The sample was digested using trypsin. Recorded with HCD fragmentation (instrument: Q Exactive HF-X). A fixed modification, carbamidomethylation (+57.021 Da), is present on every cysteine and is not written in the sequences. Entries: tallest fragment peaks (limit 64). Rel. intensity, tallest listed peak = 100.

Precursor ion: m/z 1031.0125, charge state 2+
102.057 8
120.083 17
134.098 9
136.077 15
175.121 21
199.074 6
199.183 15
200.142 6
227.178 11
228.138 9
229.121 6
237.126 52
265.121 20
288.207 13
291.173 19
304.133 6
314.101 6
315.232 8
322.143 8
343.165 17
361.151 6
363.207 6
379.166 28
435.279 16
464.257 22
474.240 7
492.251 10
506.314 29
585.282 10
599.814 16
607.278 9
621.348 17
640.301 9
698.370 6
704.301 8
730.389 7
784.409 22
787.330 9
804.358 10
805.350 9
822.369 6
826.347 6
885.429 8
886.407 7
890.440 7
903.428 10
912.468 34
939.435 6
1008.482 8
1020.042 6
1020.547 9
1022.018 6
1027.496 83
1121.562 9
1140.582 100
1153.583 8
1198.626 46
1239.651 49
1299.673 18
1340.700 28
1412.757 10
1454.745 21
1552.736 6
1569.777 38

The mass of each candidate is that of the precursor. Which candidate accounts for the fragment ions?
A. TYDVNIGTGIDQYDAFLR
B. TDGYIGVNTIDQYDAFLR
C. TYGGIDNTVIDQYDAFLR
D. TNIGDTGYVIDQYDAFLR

C, sequence TYGGIDNTVIDQYDAFLR.

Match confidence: 99%
Annotation: y1 at 175.121; y2 at 288.207; y3 at 435.279; y4 at 506.314; y5 at 621.348; y6 at 784.409; y7 at 912.468; y8 at 1027.496; y9 at 1140.582; y10 at 1239.651; y11 at 1340.700; y12 at 1454.745; y13 at 1569.777; b2 at 265.121; b3 at 322.143; b4 at 379.166; b5 at 492.251; b6 at 607.278; b8 at 822.369; y13-NH3 at 1552.736; y16-NH3++ at 890.440; b3-H2O at 304.133; b4-H2O at 361.151; b5-H2O at 474.240; b7-NH3 at 704.301; b8-H2O at 804.358; b8-NH3 at 805.350; b9-H2O at 903.428; a2 at 237.126; a5 at 464.257; internal GGI at 228.138; internal ID at 229.121; internal IDN at 343.165; Imm-F at 120.083; Imm-Y at 136.077